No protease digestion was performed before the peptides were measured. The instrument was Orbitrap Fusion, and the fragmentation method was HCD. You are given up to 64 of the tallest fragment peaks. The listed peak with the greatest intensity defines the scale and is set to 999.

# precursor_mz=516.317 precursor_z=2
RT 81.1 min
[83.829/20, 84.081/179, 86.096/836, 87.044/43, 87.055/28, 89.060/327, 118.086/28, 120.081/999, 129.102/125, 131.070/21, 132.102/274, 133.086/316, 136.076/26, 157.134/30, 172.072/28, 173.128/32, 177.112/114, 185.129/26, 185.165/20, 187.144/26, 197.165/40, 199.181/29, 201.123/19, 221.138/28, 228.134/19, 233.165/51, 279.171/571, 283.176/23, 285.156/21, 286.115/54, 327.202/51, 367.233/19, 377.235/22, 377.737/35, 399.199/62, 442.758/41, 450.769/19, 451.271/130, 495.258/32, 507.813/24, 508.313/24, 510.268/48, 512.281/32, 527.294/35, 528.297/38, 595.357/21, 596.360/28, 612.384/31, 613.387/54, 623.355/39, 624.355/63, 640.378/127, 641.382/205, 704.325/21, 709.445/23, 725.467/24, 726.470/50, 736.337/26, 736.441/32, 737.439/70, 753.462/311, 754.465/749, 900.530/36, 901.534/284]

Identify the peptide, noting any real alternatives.
1) KINGNLIFL (99%)

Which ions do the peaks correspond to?
84.081 [Imm-K-NH3], 86.096 [Imm-L/I], 87.055 [Imm-N], 120.081 [Imm-F], 132.102 [y1], 172.072 [NG internal], 228.134 [IN internal], 279.171 [y2], 285.156 [ING internal], 286.115 [NGN internal], 377.235 [b7^2+], 399.199 [INGN internal], 450.769 [b8^2+], 510.268 [b5-NH3], 527.294 [b5], 612.384 [a6], 623.355 [b6-NH3], 640.378 [b6], 725.467 [a7], 736.441 [b7-NH3], 753.462 [b7], 900.530 [b8]

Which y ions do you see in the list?
y1 and y2.